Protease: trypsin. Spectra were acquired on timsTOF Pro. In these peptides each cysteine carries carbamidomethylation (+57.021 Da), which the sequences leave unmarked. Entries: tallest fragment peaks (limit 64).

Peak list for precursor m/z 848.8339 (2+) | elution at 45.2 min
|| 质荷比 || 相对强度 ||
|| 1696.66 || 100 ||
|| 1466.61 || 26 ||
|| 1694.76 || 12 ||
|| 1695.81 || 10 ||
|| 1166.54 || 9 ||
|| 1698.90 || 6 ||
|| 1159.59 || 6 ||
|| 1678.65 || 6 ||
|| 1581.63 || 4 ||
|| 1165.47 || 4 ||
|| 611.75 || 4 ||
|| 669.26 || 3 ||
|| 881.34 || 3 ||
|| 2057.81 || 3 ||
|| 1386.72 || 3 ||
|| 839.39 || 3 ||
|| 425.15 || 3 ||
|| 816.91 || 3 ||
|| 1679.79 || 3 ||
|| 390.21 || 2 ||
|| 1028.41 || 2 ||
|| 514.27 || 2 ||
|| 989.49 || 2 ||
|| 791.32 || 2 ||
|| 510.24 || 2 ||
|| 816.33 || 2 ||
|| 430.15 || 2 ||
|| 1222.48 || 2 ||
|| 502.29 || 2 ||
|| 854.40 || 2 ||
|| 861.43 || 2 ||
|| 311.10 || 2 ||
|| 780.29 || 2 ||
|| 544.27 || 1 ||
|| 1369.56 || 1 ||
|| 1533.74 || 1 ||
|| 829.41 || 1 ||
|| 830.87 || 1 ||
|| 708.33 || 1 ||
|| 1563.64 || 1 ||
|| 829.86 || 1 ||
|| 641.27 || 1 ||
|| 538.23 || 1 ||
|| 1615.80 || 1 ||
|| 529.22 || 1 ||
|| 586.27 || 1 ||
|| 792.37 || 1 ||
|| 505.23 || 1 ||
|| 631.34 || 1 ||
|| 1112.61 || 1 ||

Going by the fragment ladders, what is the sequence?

For the precursor at m/z 848.8339 in charge state 2+, the neutral mass is 1695.653 Da.

y ladder, read from the C-terminal end, beginning with water plus a proton (19.018):
y ion 390.21: +371.19 = unidentified residues
y ion 505.23: +115.02 = D
y ion 780.29: +275.06 = a gap that could be C(+57.02) + D
y ion 881.34: +101.05 = T
y ion 1028.41: +147.07 = F
y ion 1165.47: +137.06 = H
y ion 1222.48: +57.01 = G
y ion 1369.56: +147.08 = F
y ion 1466.61: +97.05 = P
y ion 1581.63: +115.02 = D
How far from the last y ion to MH+? 115.03 = D

In the b series, reading runs from the N-terminus and begins at a proton (1.007):
b ion 669.26: +668.25 = unidentified residues
b ion 816.33: +147.07 = F

Partial sequence: DDPFGHFT[275.06]D[371.19].

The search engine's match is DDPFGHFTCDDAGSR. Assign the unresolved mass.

C[Carbamidomethyl]D weighs 275.058, for the gap of 275.06.
AGSR weighs 371.192, for the gap of 371.19.
Whole peptide: calculated 1695.658 Da, measured 1695.653.

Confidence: almost certain
Assigned peaks: parent 1696.66 | y13 1466.61 | y14 1581.63 | y10 1165.47 | y11^2 611.75 | b6 669.26 | y8 881.34 | y4 390.21 | y9 1028.41 | y14^2 791.32 | b7 816.33 | y11 1222.48 | y7 780.29 | y12 1369.56 | a6 641.27 | y5 505.23